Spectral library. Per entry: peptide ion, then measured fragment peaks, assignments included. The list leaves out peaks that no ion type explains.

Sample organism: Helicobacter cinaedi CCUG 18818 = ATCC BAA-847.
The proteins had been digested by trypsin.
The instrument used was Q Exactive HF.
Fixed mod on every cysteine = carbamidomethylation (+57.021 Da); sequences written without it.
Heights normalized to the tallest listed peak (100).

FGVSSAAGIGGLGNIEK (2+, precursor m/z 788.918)
[120.081, 41] "imm(F)"; [129.102, 27] "y1-H2O"
[130.086, 8] "y1-NH3"; [147.113, 14] "y1"
[177.102, 11] "a2"; [187.107, 16] "internal VS"
[205.097, 73] "b2"; [228.098, 22] "internal SSA-H2O"
[228.134, 9] "internal NI"; [244.130, 21] "internal GVS"
[246.109, 8] "internal SSA"; [258.145, 18] "y2-H2O"
[276.157, 17] "y2"; [285.156, 11] "internal LGN"
[304.165, 19] "b3"; [317.145, 7] "internal SSAA"
[373.186, 11] "b4-H2O"; [389.240, 14] "y3"
[391.199, 14] "b4"; [531.252, 8] "b6-H2O"
[560.306, 47] "y5"; [659.316, 8] "b8-H2O"
[673.389, 16] "y6"; [730.409, 34] "y7"
[770.408, 12] "y8-NH3"; [900.514, 28] "y9"
[957.536, 100] "y10"; [1028.573, 81] "y11"
[1099.611, 37] "y12"; [1186.639, 31] "y13"
[1273.675, 37] "y14"
Match probability: 99%

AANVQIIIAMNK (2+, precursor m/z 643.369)
[115.087, 32] "a2"; [129.102, 52] "y1-H2O"
[130.087, 17] "y1-NH3"; [143.082, 42] "b2"
[147.113, 30] "y1"; [186.087, 21] "internal AN"
[186.124, 52] "internal NV-CO"; [199.180, 13] "internal II-CO"
[214.119, 16] "internal NV"; [214.155, 10] "internal QI-CO"
[227.176, 19] "internal II"; [228.134, 16] "internal VQ"
[240.098, 11] "b3-NH3"; [242.149, 17] "internal QI"
[244.130, 19] "y2-NH3"; [257.125, 100] "b3"
[261.156, 54] "y2"; [285.155, 10] "internal ANV"
[298.212, 18] "internal IIA"; [328.198, 37] "a4"
[340.258, 10] "internal III"; [342.178, 17] "internal NVQ"
[355.236, 18] "internal QII"; [356.192, 32] "b4"
[392.197, 41] "y3"; [411.295, 11] "internal IIIA"
[455.262, 9] "internal NVQI"; [463.233, 77] "y4"
[467.228, 14] "b5-NH3"; [468.320, 9] "internal QIII"
[576.318, 60] "y5"; [580.306, 13] "b6-NH3"
[689.403, 68] "y6"; [802.486, 52] "y7"
[913.524, 31] "y8-NH3"; [930.546, 50] "y8"
[1029.619, 17] "y9"
Match probability: 99%

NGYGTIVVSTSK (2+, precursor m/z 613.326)
[129.102, 51] "y1-H2O"; [130.087, 13] "y1-NH3"
[136.076, 100] "imm(Y)"; [144.077, 19] "a2"
[147.113, 21] "y1"; [172.072, 37] "b2"
[216.135, 8] "y2-H2O"; [234.144, 20] "y2"
[317.124, 7] "b3-H2O"; [318.109, 11] "b3-NH3"
[335.136, 32] "b3"; [335.191, 14] "y3"
[371.230, 11] "internal GTIV"; [422.225, 41] "y4"
[437.258, 8] "y9-H2O^2"; [521.293, 37] "y5"
[620.360, 45] "y6"; [715.430, 15] "y7-H2O"
[733.444, 25] "y7"; [834.492, 12] "y8"
[891.519, 54] "y9"; [1054.574, 9] "y10"
Match probability: 99%

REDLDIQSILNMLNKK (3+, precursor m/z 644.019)
[101.071, 6] "imm(Q)"; [129.102, 7] "y1-H2O"
[147.113, 3] "y1"; [173.129, 5] "internal SI-CO"
[198.087, 6] "internal QS-H2O"; [201.124, 2] "internal SI"
[216.098, 2] "internal QS"; [218.096, 2] "internal NM-CO"
[228.134, 5] "internal LN"; [242.150, 2] "internal IQ"
[243.144, 7] "internal NK"; [246.091, 3] "internal NM"
[275.207, 5] "y2"; [315.151, 2] "b5^2"
[359.173, 9] "internal LNM"; [371.689, 2] "b6^2"
[372.224, 3] "y3-NH3"; [374.214, 3] "y6^2"
[389.250, 10] "y3"; [401.176, 8] "b3"
[430.755, 4] "y7^2"; [470.229, 10] "b8-H2O^2"
[479.232, 5] "b8^2"; [502.333, 8] "y4"
[514.262, 9] "b4"; [586.325, 3] "y10-NH3^2"
[612.262, 2] "b5-NH3"; [629.288, 100] "b5"
[633.373, 8] "y5"; [714.377, 2] "a6"
[724.365, 2] "b6-H2O"; [730.390, 5] "y6-NH3"
[742.373, 38] "b6"; [747.418, 22] "y6"
[843.473, 6] "y7-NH3"; [860.501, 31] "y7"
[870.433, 13] "b7"; [929.468, 3] "a8"
[939.455, 20] "b8-H2O"; [940.445, 10] "b8-NH3"
[957.459, 21] "b8"; [973.584, 7] "y8"
[1042.556, 5] "a9"; [1053.515, 2] "b9-NH3"
[1060.616, 20] "y9"; [1070.536, 9] "b9"
[1171.643, 3] "y10-NH3"
Match probability: 99%

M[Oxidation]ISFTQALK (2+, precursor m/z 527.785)
[120.081, 100] "imm(F)"; [129.102, 63] "y1-H2O"
[130.086, 23] "y1-NH3"; [147.113, 35] "y1"
[197.128, 17] "b2-CH4SO"; [233.132, 57] "a2"
[260.196, 14] "y2"; [261.127, 9] "b2"
[272.161, 10] "y5-NH3^2"; [389.213, 14] "y7-NH3^2"
[560.338, 8] "y5"; [794.455, 19] "y7"
Match probability: 99%

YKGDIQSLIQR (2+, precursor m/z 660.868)
[101.071, 2] "imm(Q)"; [136.076, 16] "imm(Y)"
[158.092, 2] "y1-NH3"; [175.119, 15] "y1"
[199.180, 11] "internal LI-CO"; [227.175, 4] "internal LI"
[275.138, 6] "b2-NH3"; [286.149, 3] "y2-NH3"
[292.165, 11] "b2"; [301.149, 3] "internal KGD"
[303.177, 5] "y2"; [349.185, 3] "b3"
[416.262, 4] "y3"; [464.214, 7] "b4"
[529.345, 4] "y4"; [570.823, 4] "y10-NH3^2"
[579.337, 20] "y10^2"; [616.378, 17] "y5"
[652.359, 2] "precursor-NH3^2"; [727.409, 4] "y6-NH3"
[744.437, 23] "y6"; [857.521, 29] "y7"
[972.550, 11] "y8"; [1011.556, 3] "y9-H2O"
[1012.549, 3] "y9-NH3"; [1029.569, 100] "y9"
[1157.658, 3] "y10"
Match probability: 99%